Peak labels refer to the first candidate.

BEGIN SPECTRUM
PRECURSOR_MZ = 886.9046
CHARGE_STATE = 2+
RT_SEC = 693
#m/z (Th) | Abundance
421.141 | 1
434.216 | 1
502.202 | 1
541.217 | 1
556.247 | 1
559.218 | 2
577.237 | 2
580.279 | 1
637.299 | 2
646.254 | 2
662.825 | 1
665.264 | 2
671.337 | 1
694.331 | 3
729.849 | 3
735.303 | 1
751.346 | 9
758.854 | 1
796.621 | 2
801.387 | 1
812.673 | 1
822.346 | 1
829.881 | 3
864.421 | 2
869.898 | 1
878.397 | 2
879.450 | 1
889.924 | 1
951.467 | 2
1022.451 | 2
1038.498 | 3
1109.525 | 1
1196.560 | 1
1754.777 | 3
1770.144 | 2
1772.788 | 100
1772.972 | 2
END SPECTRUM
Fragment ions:
prec 1772.788
y6 751.346
y8 951.467
prec-NH3++ 878.397
y7 864.421
b9 1022.451
b7 822.346
y10-NH3 1196.560
y11-NH3++ 662.825
y11++ 671.337
What it could be:
#1 DVC(cam)GKDFSLSSHHQR (confidence 0.60)
Precursor neutral mass: 1771.795 Da

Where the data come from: Sample from Homo sapiens. The digest was prepared with trypsin. Peptides were fragmented with CID and the spectra were recorded on timsTOF Pro.